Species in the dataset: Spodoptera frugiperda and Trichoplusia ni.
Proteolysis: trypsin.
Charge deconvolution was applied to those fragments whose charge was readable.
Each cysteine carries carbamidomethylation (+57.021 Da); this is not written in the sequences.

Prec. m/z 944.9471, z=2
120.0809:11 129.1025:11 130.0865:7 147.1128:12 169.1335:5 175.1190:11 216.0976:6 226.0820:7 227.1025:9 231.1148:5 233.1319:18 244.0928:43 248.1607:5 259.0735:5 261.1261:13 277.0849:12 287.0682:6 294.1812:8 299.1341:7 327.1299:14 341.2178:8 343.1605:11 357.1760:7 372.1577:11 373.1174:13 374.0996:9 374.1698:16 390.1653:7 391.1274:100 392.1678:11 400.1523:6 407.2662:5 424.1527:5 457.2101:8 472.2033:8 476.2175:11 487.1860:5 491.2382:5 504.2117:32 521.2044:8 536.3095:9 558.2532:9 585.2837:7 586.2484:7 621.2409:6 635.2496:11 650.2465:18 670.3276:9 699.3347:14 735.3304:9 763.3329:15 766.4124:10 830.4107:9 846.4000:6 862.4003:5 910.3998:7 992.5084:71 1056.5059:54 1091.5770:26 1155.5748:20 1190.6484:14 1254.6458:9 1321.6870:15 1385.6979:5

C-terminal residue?
Lysine, written K.

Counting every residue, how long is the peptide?
Residue count: 15.

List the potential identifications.
NEM(+15.99)IMVVPEFM(+15.99)ELFK
Est. probability: 0.99

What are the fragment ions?
y1 147.1128; y2 294.1812; y3 407.2662; y4 536.3095; y6 830.4107; y8 1056.5059; y9 1155.5748; y10 1254.6458; b2 244.0928; b3 391.1274; b4 504.2117; b5 635.2496; y1-H2O 129.1025; y1-NH3 130.0865; y6-CH4SO 766.4124; y8-CH4SO 992.5084; y9-CH4SO 1091.5770; y10-CH4SO 1190.6484; y11-CH4SO 1321.6870; b2-H2O 226.0820; b3-CH4SO 327.1299; b3-H2O 373.1174; b3-NH3 374.0996; b4-NH3 487.1860; b6-CH4SO 670.3276; a2 216.0976; a4 476.2175; int PE 227.1025; int MV 231.1148; int M(+15.99)I-CO 233.1319; int EM(+15.99)-H2O 259.0735; int M(+15.99)I 261.1261; int EM(+15.99) 277.0849; int PEF 374.1698; int M(+15.99)IM 392.1678; int EFM(+15.99) 424.1527; int M(+15.99)IMV 491.2382; int PEFM(+15.99) 521.2044; int PEFM(+15.99)E 650.2465; int PEFM(+15.99)EL 763.3329; immonium F 120.0809